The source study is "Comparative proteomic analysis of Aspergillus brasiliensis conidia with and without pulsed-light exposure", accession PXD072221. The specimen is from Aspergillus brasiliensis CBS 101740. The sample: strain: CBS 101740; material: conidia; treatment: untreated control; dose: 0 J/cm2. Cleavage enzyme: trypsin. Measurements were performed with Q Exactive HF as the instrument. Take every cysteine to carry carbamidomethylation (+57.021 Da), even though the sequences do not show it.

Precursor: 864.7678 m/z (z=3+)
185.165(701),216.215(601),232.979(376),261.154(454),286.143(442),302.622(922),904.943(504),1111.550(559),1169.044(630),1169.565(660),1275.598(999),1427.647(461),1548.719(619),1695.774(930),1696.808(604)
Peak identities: 261.15 y2, 1275.60 y11, 1548.72 y13, 1695.77 y14, 904.94 y15++, 1111.55 y20++, 1169.04 y21++
Top candidate: AAIDGGLSVIFCIGETLEEREANK
P(correct): 90%
Modified residues: only the fixed ones | Chemical formula: C111H182N30O39S | Mass error: -3.3 ppm | Share of listed intensity explained: 50% | Cleavages seen: 7 of 23 | Precursor neutral mass: 2591.282 Da | Order not fixed by the main ion series: A1-I3, G5-V9, C12-I13, G14-A22, N23-K24